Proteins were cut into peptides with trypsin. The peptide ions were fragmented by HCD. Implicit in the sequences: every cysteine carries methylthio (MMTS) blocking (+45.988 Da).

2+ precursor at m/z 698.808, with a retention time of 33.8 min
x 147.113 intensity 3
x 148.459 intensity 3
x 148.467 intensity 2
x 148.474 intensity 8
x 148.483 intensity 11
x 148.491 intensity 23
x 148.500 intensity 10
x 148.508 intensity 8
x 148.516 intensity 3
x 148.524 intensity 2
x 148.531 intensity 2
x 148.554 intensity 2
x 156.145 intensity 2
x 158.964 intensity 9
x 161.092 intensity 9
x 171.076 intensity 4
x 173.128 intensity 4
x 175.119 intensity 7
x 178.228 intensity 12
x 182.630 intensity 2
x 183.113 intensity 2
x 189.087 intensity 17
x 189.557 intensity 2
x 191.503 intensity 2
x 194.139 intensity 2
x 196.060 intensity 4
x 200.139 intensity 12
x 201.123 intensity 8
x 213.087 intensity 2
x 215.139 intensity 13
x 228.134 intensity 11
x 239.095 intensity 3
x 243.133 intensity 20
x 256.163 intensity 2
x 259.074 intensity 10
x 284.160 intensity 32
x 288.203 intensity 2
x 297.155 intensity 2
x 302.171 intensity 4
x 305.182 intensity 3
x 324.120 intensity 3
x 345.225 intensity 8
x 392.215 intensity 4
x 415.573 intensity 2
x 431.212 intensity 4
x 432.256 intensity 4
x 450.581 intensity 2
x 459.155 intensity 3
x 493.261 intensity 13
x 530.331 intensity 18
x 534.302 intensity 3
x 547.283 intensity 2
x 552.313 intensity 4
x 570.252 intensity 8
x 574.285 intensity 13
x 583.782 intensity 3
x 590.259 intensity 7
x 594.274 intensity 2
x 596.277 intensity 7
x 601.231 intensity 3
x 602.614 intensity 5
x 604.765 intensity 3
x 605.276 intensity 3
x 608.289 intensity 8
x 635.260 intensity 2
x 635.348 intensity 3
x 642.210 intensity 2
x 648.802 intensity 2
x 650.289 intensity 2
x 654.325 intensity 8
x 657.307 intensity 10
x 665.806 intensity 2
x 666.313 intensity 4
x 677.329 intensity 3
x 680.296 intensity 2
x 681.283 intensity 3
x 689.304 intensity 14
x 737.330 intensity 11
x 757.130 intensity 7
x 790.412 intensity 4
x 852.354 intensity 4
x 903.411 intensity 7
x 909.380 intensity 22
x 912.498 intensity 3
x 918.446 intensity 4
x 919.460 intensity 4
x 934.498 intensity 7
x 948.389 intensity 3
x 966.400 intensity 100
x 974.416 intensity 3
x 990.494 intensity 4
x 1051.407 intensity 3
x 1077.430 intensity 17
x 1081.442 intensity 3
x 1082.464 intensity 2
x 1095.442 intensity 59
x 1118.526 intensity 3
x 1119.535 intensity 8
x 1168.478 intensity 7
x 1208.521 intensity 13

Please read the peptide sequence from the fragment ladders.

The precursor appears at m/z 698.808 with charge 2+; its neutral mass is 1395.601 Da.

y-ion ladder, read starting at the C-terminus, from H2O plus a proton (19.018):
y1 147.113: +128.095 = K
y3 305.182: +158.069 = perhaps A + S, or G + T (order unknown)
y4 392.215: +87.033 = S
y5 493.261: +101.046 = T
y6 608.289: +115.028 = D
y7 737.330: +129.041 = E
y8 852.354: +115.024 = D
y9 909.380: +57.026 = G
y10 966.400: +57.020 = G
y11 1095.442: +129.042 = E
y12 1208.521: +113.079 = L/I
The last y ion falls 188.09 short of MH+, which corresponds to perhaps S + T (order unknown)

b ions: N-terminus first, starting mass one proton (1.007):
b2 189.087: +188.080 = perhaps G + M, or S + T (order unknown)
b3 302.171: +113.084 = L/I
b4 431.212: +129.041 = E

Reading, N- to C-terminus: {188.080}LEGGDEDTS{158.069}K (unresolved stretches are given as masses). Any L could be I.

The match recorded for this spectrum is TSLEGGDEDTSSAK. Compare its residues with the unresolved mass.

TS accounts for the 188.080 gap (calc. 188.080).
SA accounts for the 158.069 gap (calc. 158.069).
Peptide mass: 1395.600 Da (calculated).

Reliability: 99%
What each peak is:
  147.113 y1
  305.182 y3
  392.215 y4
  493.261 y5
  608.289 y6
  737.330 y7
  852.354 y8
  909.380 y9
  966.400 y10
  1095.442 y11
  1208.521 y12
  604.765 y12(2+)
  189.087 b2
  302.171 b3
  431.212 b4
  200.139 y2-18
  201.123 y2-17
  948.389 y10-18
  1077.430 y11-18
  171.076 b2-18
  284.160 b3-18
  161.092 a2
  215.139 LE-28 internal
  243.133 LE internal
Likely interfering peptide: EM(ox)EAELEDERK (2+), giving y3 432.256, y4 547.283, y7 918.446, y9 1118.526